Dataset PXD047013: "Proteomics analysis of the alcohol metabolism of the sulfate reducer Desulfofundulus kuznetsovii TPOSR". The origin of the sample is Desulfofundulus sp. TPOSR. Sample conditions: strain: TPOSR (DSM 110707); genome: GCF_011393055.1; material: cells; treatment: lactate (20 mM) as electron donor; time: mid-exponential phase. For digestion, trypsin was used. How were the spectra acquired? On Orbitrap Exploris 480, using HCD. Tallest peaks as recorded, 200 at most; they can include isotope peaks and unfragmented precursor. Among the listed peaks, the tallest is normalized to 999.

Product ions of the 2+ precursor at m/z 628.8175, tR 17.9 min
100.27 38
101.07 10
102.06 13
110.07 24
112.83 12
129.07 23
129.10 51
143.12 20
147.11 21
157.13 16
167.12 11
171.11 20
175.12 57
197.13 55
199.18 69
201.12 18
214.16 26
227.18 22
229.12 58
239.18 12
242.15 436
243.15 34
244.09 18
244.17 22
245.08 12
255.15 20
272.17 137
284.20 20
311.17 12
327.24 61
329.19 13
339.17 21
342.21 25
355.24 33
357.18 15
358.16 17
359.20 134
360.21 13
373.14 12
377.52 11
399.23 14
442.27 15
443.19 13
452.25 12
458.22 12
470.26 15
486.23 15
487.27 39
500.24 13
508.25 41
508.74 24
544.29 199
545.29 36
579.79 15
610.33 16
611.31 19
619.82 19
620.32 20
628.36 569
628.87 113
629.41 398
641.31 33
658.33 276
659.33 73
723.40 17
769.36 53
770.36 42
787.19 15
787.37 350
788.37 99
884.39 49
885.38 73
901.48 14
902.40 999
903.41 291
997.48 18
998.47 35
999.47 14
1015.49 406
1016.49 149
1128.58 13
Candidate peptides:
#1 AGLLDENGQSPR	99%
Modifications: none
Elemental formula: C51H85N17O20
Neutral mass: 1255.620 Da
Residues whose order the peaks leave open: A1-G2
Peak labels:
- y8, 902.40
- b3, 242.15
- y9, 1015.49
- y7, 787.37
- y8 M+1, 903.41
- y6, 658.33
- y5, 544.29
- y9 M+1, 1016.49
- y2, 272.17
- y3, 359.20
- y7 M+1, 788.37
- y8-NH3, 885.38
- y6 M+1, 659.33
- internal LL-CO, 199.18
- a4, 327.24
- internal LD, 229.12
- y1, 175.12
- y7-H2O, 769.36
- y8-H2O, 884.39
- y7-H2O M+1, 770.36
- y9^2+, 508.25
- y4, 487.27
- y5 M+1, 545.29
- b3 M+1, 243.15
- y6-NH3, 641.31
- b4, 355.24
- a3, 214.16
- b2, 129.07
- internal LL, 227.18
- y2-NH3, 255.15
- internal GLL, 284.20
- internal GL-CO, 143.12
- internal GL, 171.11
- internal LD-CO, 201.12
- internal EN, 244.09
- y9-H2O, 997.48
- internal LDE, 358.16
- b5, 470.26
- a5, 442.27
- internal GLLD, 399.23
- E immonium, 102.06
- y3 M+1, 360.21
- y10, 1128.58
- y8-NH3^2+, 443.19
- internal DE, 245.08
- b5-H2O, 452.25
- a2, 101.07